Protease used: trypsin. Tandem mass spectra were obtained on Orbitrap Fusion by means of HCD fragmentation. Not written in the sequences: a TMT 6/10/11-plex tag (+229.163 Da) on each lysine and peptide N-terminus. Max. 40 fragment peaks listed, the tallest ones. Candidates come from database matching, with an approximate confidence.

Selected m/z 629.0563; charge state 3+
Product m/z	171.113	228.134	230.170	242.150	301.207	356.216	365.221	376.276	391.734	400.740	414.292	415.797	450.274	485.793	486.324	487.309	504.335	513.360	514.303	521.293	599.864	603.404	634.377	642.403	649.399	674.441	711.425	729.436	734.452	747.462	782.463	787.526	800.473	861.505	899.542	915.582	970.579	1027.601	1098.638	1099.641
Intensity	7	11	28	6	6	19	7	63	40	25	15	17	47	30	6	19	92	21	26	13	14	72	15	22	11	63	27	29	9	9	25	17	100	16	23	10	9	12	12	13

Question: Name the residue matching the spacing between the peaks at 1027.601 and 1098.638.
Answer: The separation is 71.037, consistent with alanine (A) at residue mass 71.037.

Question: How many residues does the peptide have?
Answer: 15 residues in total.

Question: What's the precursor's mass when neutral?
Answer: Mass (neutral) 1884.147 Da, computed as (m/z − 1.00728) × 3.

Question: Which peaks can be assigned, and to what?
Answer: 376.276 = y1 +K; 504.335 = y2 +Q; 603.404 = y3 +V; 674.441 = y4 +A; 787.526 = y5 +L; 915.582 = y7 +GA; 301.207 = b1 +A; 414.292 = b2 +I; 513.360 = b3 +V; 642.403 = b4 +E; 729.436 = b5 +S; 800.473 = b6 +A; 899.542 = b7 +V; 970.579 = b8 +A; 1027.601 = b9 +G; 1098.638 = b10 +A; 486.324 = y2-H2O; 487.309 = y2-NH3; 711.425 = b5-H2O; 782.463 = b6-H2O; 171.113 = int. AV; 228.134 = int. VQ; 242.150 = int. AVA; 230.170 = cleaved tag; 1099.641 = b10 13C

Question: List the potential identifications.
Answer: AIVESAVAGALAVQK
Match confidence: 0.99

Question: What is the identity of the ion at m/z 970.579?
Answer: That's b8 at m/z 970.579, in other words the first 8 residues (AIVESAVA), charge 1+.

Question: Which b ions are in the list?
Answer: b1, b2, b3, b4, b5, b6, b7, b8, b9 and b10.

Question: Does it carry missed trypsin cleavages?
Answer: No missed cleavages.